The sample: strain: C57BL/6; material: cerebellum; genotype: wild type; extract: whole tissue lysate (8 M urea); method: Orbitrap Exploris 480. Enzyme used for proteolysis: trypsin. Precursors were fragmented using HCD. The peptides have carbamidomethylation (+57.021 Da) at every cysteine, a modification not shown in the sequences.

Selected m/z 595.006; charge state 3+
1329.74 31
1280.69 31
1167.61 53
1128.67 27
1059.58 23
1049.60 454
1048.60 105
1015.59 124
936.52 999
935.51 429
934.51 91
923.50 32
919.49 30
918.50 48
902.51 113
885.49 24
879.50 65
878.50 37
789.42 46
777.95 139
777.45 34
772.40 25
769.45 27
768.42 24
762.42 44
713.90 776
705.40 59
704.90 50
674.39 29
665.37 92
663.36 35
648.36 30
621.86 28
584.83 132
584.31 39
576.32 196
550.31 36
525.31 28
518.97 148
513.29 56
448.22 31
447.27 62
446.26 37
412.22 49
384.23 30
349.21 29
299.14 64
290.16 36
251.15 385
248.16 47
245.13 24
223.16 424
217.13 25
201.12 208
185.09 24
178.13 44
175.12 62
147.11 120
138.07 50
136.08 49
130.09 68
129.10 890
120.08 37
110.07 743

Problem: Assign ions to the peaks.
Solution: y_1-18 = 129.10; y_1-17 = 130.09; y_1 = 147.11; a_2 = 201.12; int(PSN) = 299.14; int(PSNI) = 412.22; y_14(3+) = 518.97; int(PSNIL) = 525.31; y_11(2+) = 621.86; y_12(2+) = 665.37; y_6 = 674.39; y_13-18(2+) = 704.90; b_13(2+) = 705.40; y_13(2+) = 713.90; b_14(2+) = 762.42; b_7 = 768.42; y_14-17(2+) = 769.45; y_7-17 = 772.40; y_14(2+) = 777.95; y_7 = 789.42; y_8-17 = 885.49; y_8 = 902.51; y_9 = 1015.59; y_10 = 1128.67; y_12 = 1329.74

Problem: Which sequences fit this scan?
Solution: DIKPSNILLDRSGNIK (99%)